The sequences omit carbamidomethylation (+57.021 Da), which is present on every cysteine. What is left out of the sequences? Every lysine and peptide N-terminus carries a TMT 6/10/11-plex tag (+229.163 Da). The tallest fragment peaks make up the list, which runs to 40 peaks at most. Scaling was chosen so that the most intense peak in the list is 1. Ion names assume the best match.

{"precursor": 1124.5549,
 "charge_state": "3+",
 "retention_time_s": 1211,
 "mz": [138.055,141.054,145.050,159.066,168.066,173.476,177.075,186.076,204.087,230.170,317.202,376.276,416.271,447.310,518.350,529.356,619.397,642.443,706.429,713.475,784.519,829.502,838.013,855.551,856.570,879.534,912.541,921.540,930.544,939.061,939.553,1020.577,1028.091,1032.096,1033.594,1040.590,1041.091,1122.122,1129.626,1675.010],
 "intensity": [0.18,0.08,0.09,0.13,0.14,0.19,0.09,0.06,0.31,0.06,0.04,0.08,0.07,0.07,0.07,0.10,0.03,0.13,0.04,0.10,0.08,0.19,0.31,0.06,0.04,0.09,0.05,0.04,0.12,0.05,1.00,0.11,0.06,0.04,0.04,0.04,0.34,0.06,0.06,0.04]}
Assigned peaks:
376.276 y1
447.310 y2
518.350 y3
619.397 y4
706.429 y5
1033.594 y9
317.202 b1
416.271 b2
529.356 b3
642.443 b4
713.475 b5
784.519 b6
855.551 b7
138.055 HexNAc fragment
168.066 HexNAc-2H2O
186.076 HexNAc-H2O
204.087 HexNAc
838.013 Y0 2+
939.553 Y1 2+
1041.091 Y2 2+
1122.122 Y3 2+
1675.010 Y0
230.170 intact tag
ID: SVIIAAANSTAAK carrying about 1696 Da of N-glycan of unsettled composition, taking the precursor as the M+1 isotope peak (prob. 90%)

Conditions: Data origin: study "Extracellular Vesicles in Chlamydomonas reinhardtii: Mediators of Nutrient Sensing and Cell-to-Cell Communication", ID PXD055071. The sample is from Chlamydomonas reinhardtii. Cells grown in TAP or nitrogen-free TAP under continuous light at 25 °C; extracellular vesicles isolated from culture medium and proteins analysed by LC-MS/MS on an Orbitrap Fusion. Experimental condition: material: extracellular vesicles from culture medium. Proteolysis was carried out with trypsin. Acquisition: HCD on Orbitrap Fusion.